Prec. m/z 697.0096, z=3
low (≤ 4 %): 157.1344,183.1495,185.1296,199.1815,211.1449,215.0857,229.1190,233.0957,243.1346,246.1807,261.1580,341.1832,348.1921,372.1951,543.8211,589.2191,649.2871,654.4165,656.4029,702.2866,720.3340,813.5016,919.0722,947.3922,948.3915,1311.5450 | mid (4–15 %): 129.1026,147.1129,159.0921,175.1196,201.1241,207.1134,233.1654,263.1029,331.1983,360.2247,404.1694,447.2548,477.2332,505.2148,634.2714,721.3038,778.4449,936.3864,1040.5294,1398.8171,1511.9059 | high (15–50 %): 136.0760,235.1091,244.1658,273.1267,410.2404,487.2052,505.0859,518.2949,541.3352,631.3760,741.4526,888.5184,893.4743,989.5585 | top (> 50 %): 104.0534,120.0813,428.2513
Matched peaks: 147.11 (y1), 246.18 (y2), 360.22 (y3), 447.25 (y4), 518.29 (y5), 631.38 (y6), 778.44 (y7), 893.47 (y8), 1040.53 (y9), 235.11 (b2), 348.19 (b3), 477.23 (b4), 649.29 (b6), 936.39 (b9), 129.10 (y1-H2O), 207.11 (a2), 120.08 (imm(F)), 136.08 (imm(Y))
Match: YALEGN[+0.9840]ATDLFDFIASNVK, probable
Modifications: deamidation on N6 | Monoisotopic mass: 2088.0052 Da | Error: +0.9 ppm | Matched intensity: 39% | Backbone bonds with an ion: 14 of 18 | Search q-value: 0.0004 | Precursor neutral mass: 2088.007 Da | Order not fixed by the main ion series: Y1-A2, G5-N6, A7-D9

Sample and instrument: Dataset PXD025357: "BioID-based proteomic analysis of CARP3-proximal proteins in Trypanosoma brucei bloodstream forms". Organism of origin: Trypanosoma brucei. Enzymatic digestion was performed using trypsin. The spectra were recorded on Q Exactive. These are deconvoluted peaks, so an ion of higher charge, the precursor included, can appear at its 1+ m/z.